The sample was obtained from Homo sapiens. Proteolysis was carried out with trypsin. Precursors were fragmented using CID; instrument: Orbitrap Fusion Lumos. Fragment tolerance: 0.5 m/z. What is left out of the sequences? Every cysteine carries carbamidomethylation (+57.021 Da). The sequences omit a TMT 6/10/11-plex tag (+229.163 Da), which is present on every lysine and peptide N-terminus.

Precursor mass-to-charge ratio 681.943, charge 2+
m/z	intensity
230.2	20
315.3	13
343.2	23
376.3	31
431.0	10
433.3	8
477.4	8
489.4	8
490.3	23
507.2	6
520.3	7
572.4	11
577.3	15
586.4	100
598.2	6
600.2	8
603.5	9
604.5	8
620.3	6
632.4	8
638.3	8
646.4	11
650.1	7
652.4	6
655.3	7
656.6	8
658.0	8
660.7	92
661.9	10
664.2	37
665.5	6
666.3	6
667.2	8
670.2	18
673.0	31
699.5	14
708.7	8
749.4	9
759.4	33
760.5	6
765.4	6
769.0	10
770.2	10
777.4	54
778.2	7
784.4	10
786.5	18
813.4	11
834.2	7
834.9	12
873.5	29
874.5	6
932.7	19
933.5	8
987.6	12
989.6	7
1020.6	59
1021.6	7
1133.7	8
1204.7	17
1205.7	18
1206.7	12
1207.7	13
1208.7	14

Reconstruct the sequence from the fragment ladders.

Neutral precursor mass: 1361.871 Da, from m/z 681.943 at charge 2+.

Stepping through the y ions from the C-terminus, beginning from water plus a proton (19.018):
y1 376.3: +357.3 = K(+229.16)
y2 489.4: +113.1 = L/I
y3 586.4: +97.0 = P
y4 699.5: +113.1 = L/I
y5 786.5: +87.0 = S
y6 873.5: +87.0 = S
y7 1020.6: +147.1 = F
Beyond the last y ion, up to the whole peptide (MH+): 342.3 = L/I with the terminal +229.16

From the N-terminus, the b series, with one proton (1.007) as its origin:
b1 343.2: +342.2 = L/I with the terminal +229.16
b2 490.3: +147.1 = F
b3 577.3: +87.0 = S
b4 664.2: +86.9 = S
b5 777.4: +113.2 = L/I
b6 874.5: +97.1 = P
b7 987.6: +113.1 = L/I
From the last b ion up to MH+ less water: 357.3 = K(+229.16)

Peptide match IFSSLPLK; calc. mass 1361.869 Da. The steps do not tell L from I, so the letters chosen there are not shown by the ladders.

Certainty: very high, 99%
Assigned peaks:
- 586.4: y3
- 1020.6: y7
- 777.4: b5
- 664.2: b4
- 759.4: b5-H2O
- 673.0: p-H2O 2+
- 376.3: y1
- 873.5: y6
- 343.2: b1
- 490.3: b2
- 786.5: y5
- 577.3: b3
- 699.5: y4
- 315.3: a1
- 987.6: b7
- 646.4: b4-H2O
- 749.4: a5
- 489.4: y2
- 1021.6: y7 13C
- 874.5: b6